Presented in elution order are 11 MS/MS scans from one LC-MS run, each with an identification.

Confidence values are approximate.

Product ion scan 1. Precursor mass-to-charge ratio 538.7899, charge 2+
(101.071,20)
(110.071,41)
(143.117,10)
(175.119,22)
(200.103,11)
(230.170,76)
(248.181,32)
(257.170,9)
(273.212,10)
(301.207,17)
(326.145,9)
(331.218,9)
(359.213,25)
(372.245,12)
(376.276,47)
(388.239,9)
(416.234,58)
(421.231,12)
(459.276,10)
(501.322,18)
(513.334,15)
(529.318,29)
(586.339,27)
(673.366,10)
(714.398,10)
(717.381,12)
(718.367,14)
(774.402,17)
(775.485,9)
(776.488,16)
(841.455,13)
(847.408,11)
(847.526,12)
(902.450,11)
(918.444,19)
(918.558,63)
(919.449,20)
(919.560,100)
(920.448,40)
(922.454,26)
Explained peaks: y1 +R 175.119, y6 718.367, b1 +(tmt)-E 359.213, b3 +LN 586.339, b4 +M 717.381, b5 +G 774.402, a1 331.218, imm. Q 101.071, cleaved tag 230.170
Best hit: (tmt)-ELNMGQR, 0.90
Calculated mass: 1075.5647 Da
Precursor error: +0.5 ppm
Intensity explained: 24%
Backbone bonds with an ion: 5 of 6
Protein's organism: Felis catus

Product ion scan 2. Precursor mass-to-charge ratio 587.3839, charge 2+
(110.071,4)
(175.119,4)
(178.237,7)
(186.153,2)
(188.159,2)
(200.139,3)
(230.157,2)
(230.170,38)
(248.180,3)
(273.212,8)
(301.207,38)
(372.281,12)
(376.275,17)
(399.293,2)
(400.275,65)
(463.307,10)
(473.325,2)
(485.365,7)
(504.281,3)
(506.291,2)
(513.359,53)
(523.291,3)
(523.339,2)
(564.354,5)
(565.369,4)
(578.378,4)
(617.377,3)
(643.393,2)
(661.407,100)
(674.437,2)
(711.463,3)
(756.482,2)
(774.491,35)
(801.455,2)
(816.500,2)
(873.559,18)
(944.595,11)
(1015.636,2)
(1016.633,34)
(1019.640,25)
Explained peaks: y1 +K(tmt) 376.275, y2 +S 463.307, y3 +T 564.354, y4 +P 661.407, y5 +L 774.491, y6 +V 873.559, b1 +(tmt)-A 301.207, b2 +V 400.275, b3 +L 513.359, b5 +PT 711.463, y4-H2O 643.393, y5-H2O 756.482, a1 273.212, a2 372.281, a3 485.365, p-H2O++ 578.378, cleaved tag 230.170
Best hit: (tmt)-AVLPTSK(tmt), 0.99
Calculated mass: 1172.7535 Da
Precursor error: -0.2 ppm
Intensity explained: 77%
Backbone bonds with an ion: 6 of 6
Protein's organism: Felis catus

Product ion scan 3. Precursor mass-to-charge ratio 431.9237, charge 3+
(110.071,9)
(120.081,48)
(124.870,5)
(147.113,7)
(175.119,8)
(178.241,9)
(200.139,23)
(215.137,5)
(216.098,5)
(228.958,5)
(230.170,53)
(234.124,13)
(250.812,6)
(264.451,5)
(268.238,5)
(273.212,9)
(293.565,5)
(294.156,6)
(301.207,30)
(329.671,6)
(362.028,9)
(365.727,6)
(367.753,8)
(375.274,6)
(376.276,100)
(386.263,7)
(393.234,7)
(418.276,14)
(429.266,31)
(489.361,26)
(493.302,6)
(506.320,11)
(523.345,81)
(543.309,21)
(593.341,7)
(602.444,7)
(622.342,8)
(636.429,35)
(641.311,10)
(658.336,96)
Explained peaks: y1 +K(tmt) 376.276, y2 +F 523.345, y3 +L 636.429, b1 +(tmt)-A 301.207, b2 +Q 429.266, b3 +N 543.309, b4 +D 658.336, y2-NH3 506.320, b4-NH3 641.311, a1 273.212, imm. F 120.081, cleaved tag 230.170
Best hit: (tmt)-AQNDLFK(tmt), 0.99
Calculated mass: 1292.7494 Da
Precursor error: -0.1 ppm
Intensity explained: 69%
Backbone bonds with an ion: 6 of 6
Protein's organism: Felis catus

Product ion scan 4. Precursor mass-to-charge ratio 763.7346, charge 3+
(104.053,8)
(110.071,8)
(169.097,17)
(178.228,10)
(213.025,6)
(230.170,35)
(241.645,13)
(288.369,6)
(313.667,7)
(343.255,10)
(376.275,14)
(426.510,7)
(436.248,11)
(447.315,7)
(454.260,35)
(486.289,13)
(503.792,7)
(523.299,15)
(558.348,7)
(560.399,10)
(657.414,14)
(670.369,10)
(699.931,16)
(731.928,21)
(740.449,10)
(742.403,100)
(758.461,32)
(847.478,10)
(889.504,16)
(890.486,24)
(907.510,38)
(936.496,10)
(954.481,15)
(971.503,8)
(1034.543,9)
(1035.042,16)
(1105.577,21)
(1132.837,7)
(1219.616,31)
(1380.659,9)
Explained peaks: y8 971.503, b1 +(tmt)-I 343.255, b3 +QS 558.348, b4 +V 657.414, b5 +T 758.461, b6 +M 889.504, b8 +SE 1105.577, b9 +N 1219.616, y8-CH4SO 907.510, y8-NH3 954.481, b5-H2O 740.449, p-CH4SO+++ 742.403, imm. M 104.053, cleaved tag 230.170
Best hit: (tmt)-IQSVTMSENVPAM(ox)VERPR, 0.90
Calculated mass: 2288.1820 Da
Precursor error: -0.0 ppm
Intensity explained: 52%
Backbone bonds with an ion: 8 of 17
Protein's organism: Felis catus

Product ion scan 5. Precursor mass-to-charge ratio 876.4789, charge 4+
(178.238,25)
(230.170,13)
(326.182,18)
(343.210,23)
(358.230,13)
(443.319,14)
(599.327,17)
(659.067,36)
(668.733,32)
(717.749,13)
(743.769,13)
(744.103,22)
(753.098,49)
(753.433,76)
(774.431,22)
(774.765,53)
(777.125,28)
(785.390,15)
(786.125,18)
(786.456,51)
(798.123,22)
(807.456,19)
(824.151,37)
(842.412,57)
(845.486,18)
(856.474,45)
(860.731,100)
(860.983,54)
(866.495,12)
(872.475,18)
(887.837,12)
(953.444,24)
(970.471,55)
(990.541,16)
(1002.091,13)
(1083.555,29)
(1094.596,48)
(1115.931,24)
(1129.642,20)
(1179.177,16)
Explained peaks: y3 +PAR 343.210, y6 +GQA 599.327, y8 +GE 785.390, y9 +G 842.412, y10 +Q 970.471, y11 +L 1083.555, b2 +(tmt)-AG 358.230, b12++ 1002.091, b15+++ +M(ox)GN 774.431, b16+++ +V 807.456, b18+++ +LQ 887.837, y3-NH3 326.182, y10-NH3 953.444, a3 443.319, cleaved tag 230.170, b15+++ isotope 774.765
Best hit: (tmt)-AGIPK(tmt)EEVK(tmt)EAYM(ox)GNVLQGGEGQAPAR, 0.90
Calculated mass: 3501.8858 Da
Precursor error: +0.2 ppm
Intensity explained: 33%
Backbone bonds with an ion: 9 of 26
Protein's organism: Felis catus

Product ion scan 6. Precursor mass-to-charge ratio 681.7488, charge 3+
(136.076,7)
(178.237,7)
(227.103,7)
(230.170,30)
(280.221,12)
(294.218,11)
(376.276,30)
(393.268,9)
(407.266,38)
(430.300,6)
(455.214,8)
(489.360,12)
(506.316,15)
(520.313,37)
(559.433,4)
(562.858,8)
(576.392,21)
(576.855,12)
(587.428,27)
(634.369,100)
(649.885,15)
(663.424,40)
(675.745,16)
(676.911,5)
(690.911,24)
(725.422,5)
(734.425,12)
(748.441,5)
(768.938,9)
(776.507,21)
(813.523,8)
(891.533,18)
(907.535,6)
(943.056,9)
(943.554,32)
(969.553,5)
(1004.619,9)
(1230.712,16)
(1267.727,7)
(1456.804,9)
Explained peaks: y1 +K(tmt) 376.276, y2 +I 489.360, y3 +S 576.392, y4 +S 663.424, y5 +L 776.507, y6 +D 891.533, y7 +L 1004.619, y9 +PE 1230.712, y11 +PE 1456.804, b1 +(tmt)-K(tmt) 587.428, b1++ 294.218, b3 +PE 813.523, b3++ 407.266, b5++ +PE 520.313, b6++ +L 576.855, b7 +D 1267.727, b7++ 634.369, b8++ +L 690.911, b9++ +S 734.425, b9-H2O++ 725.422, b10-H2O++ 768.938, a1 559.433, p-H2O+++ 675.745, internal PE 227.103, internal PELD 455.214, cleaved tag 230.170
Best hit: (tmt)-K(tmt)PEPELDLSSIK(tmt), 0.99
Calculated mass: 2042.2232 Da
Precursor error: +0.7 ppm
Intensity explained: 79%
Backbone bonds with an ion: 9 of 11
Protein's organism: Felis catus

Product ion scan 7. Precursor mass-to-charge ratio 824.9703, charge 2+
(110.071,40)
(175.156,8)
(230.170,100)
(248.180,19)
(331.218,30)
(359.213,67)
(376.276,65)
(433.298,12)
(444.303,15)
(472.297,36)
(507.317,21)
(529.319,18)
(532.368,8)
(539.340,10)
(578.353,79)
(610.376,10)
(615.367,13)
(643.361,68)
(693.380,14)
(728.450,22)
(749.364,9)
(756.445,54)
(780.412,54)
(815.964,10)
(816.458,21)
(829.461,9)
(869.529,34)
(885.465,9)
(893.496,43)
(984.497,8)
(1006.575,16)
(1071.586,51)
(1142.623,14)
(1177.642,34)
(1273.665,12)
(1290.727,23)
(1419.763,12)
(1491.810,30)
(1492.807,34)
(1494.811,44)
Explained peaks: y1 +K(tmt) 376.276, y2 +M 507.317, y3 +A 578.353, y4 +D 693.380, y5 +S 780.412, y6 +I 893.496, y7 +I 1006.575, y9 +GN 1177.642, y10 +I 1290.727, b1 +(tmt)-E 359.213, b2 +I 472.297, b3 +G 529.319, b4 +N 643.361, b5 +I 756.445, b6 +I 869.529, b8 +SD 1071.586, b9 +A 1142.623, b10 +M 1273.665, a1 331.218, a2 444.303, a4 615.367, a5 728.450, p-H2O++ 815.964, p-NH3++ 816.458, cleaved tag 230.170
Best hit: (tmt)-EIGNIISDAMK(tmt), 0.99
Calculated mass: 1647.9271 Da
Precursor error: -0.7 ppm
Intensity explained: 78%
Backbone bonds with an ion: 10 of 10
Protein's organism: Felis catus

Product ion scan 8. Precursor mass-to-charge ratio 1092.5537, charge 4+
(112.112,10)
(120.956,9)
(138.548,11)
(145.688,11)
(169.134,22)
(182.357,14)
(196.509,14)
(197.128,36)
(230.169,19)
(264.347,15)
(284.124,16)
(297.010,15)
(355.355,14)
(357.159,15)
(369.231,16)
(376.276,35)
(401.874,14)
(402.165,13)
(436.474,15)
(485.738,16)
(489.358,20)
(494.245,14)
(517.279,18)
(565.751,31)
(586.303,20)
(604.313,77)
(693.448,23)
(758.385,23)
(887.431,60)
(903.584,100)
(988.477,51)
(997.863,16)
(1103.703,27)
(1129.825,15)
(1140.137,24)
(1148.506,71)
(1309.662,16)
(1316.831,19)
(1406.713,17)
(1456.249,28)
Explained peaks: y1 +K(tmt) 376.276, y2 +L 489.358, y4 +GF 693.448, y6 +PL 903.584, y8 +TV 1103.703, b3 +(tmt)-EAS 517.279, b4 +S 604.313, b6 +PG 758.385, b7 +E 887.431, b8 +T 988.477, b9 +C(cam) 1148.506, b4-H2O 586.303, internal PV-CO 169.134, internal PV 197.128, internal PGE 284.124, internal C(cam)PV 357.159, cleaved tag 230.169
Best hit: (tmt)-EASSPGETC(cam)PVLVEC(cam)EDGGC(cam)FPAHHVIVTVPLGFLK(tmt), 0.90
Calculated mass: 4366.1842 Da
Precursor error: +0.3 ppm
Intensity explained: 63%
Backbone bonds with an ion: 11 of 35
Protein's organism: Felis catus

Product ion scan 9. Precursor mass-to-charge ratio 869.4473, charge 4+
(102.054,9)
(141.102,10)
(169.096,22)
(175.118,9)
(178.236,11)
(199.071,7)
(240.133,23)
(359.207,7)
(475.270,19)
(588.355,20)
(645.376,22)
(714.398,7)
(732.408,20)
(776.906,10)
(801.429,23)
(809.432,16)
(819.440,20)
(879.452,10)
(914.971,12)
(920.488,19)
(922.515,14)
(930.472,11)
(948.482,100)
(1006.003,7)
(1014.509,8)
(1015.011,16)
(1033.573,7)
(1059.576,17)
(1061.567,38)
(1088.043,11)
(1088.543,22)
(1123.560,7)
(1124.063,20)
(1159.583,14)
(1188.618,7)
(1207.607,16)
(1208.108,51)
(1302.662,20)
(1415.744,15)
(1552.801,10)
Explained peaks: y1 +R 175.118, y6 809.432, y7 +L 922.515, y8 +H 1059.576, y9 +E 1188.618, y10 +N 1302.662, y11 +L 1415.744, y12 +H 1552.801, y12++ 776.906, y17++ 1014.509, y18++ +F 1088.043, y19++ +A 1123.560, y21++ +PA 1207.607, b3 +(tmt)-SGT 475.270, b4 +I 588.355, b5 +G 645.376, b6 +S 732.408, b7 +S 819.440, b8 +E 948.482, b9 +L 1061.567, y17-NH3++ 1006.003, b6-H2O 714.398, b7-H2O 801.429, b8-H2O 930.472, a8 920.488, a9 1033.573, internal PA-CO 141.102, internal PA 169.096, internal PAA 240.133, imm. E 102.054, y17++ isotope 1015.011, y18++ isotope 1088.543
Best hit: (tmt)-SGTIGSSELPAAFEAAGFHLNEHLYNMIIR, 0.99
Calculated mass: 3473.7605 Da
Precursor error: -0.1 ppm
Intensity explained: 81%
Backbone bonds with an ion: 18 of 29
Protein's organism: Felis catus

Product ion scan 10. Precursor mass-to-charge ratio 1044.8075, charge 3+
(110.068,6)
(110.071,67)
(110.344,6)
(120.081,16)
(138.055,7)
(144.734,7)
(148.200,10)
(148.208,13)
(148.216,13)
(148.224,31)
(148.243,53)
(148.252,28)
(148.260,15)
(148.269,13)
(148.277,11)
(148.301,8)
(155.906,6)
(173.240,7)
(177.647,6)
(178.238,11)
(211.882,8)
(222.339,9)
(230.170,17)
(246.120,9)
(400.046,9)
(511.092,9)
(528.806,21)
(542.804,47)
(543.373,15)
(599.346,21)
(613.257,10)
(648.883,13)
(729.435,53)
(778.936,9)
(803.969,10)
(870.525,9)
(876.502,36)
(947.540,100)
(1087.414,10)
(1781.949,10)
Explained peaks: y4 613.257, y8 1087.414, b3 +(tmt)-SII 543.373, b5 +AD 729.435, b6 +F 876.502, b7 +A 947.540, b8++ +H 542.804, b9++ +L 599.346, b10++ +V 648.883, imm. H 110.071, imm. F 120.081, cleaved tag 230.170
Best hit: (tmt)-SIIADFAHLVETC(cam)C(cam)QAEESEMC(cam)FR, 0.90
Calculated mass: 3131.4024 Da
Precursor error: -0.5 ppm
Intensity explained: 53%
Backbone bonds with an ion: 9 of 23
Protein's organism: Felis catus

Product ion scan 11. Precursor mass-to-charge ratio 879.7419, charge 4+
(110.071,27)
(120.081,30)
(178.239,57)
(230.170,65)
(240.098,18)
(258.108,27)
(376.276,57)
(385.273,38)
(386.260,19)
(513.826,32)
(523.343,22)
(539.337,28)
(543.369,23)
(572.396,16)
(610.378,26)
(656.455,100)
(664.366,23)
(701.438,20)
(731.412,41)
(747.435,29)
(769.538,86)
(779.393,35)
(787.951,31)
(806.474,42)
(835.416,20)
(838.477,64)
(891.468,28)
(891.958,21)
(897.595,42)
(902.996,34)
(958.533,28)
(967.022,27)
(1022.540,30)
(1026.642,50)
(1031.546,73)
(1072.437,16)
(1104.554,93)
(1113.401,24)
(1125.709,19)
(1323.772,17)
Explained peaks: y1 +K(tmt) 376.276, y3 +C(cam)Q 664.366, y4 +D 779.393, y7 +PLD 1104.554, y8++ +K(tmt) 731.412, y9++ +I 787.951, y10++ +T 838.477, y11++ +E 902.996, y12++ +Q 967.022, y13++ +E 1031.546, b3 +(tmt)-LVT 543.369, b4 +L 656.455, b5 +L 769.538, b6 +Q 897.595, b7 +E 1026.642, b8 +V 1125.709, y13-H2O++ 1022.540, b10-H2O 1323.772, internal QE-H2O 240.098, internal QE 258.108, internal TIK(tmt) 572.396, internal ETIK(tmt) 701.438, cleaved tag 230.170
Best hit: (tmt)-LVTLLQEVDTIEQETIK(tmt)PLDDC(cam)QK(tmt), 0.99
Calculated mass: 3514.9413 Da
Precursor error: -0.8 ppm
Intensity explained: 67%
Backbone bonds with an ion: 16 of 23
Protein's organism: Felis catus

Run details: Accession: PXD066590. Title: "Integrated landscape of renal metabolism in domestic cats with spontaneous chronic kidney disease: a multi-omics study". The sample was sourced from Felis catus. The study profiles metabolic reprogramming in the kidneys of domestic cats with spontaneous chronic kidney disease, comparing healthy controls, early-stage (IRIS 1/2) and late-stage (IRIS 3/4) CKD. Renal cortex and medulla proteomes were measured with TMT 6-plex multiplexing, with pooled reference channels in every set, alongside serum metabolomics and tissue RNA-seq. Tissue bead-beaten in RIPA, spiked with beta-lactoglobulin, reduced, alkylated, acetone precipitated, trypsin/Lys-C digested, TMT 6-plex labelled, pooled, RP and SCX cleaned; nanoLC-MS/MS on Orbitrap Fusion Lumos, three injections per TMT set. Conditions of this sample: material: kidney medulla. The digesting enzyme was trypsin. Mass spectrometer: Orbitrap Fusion Lumos.